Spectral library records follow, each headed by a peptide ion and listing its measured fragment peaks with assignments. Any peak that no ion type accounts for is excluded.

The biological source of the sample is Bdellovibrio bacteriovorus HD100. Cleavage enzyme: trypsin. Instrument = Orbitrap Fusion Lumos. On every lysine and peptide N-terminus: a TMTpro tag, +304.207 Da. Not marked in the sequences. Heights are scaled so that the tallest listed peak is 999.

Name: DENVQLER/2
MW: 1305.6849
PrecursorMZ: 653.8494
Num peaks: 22
287.1349 80 y2-NH3
304.1613 76 y2
305.2156 108 intact tag
392.2471 164 a1
400.2187 76 y3-NH3
417.2479 70 y3
420.2401 267 b1
528.2784 80 y4-NH3
545.3041 81 y4
549.2816 155 b2
644.3737 158 y5
645.3315 116 precursor-NH3++
663.3257 719 b3
734.3997 122 a4
741.3854 80 y6-NH3
758.4144 329 y6
762.3911 385 b4
862.4588 63 a5
869.4443 53 y7-H2O
887.4562 999 y7
890.4523 492 b5
1003.5396 142 b6
Conf.: 99%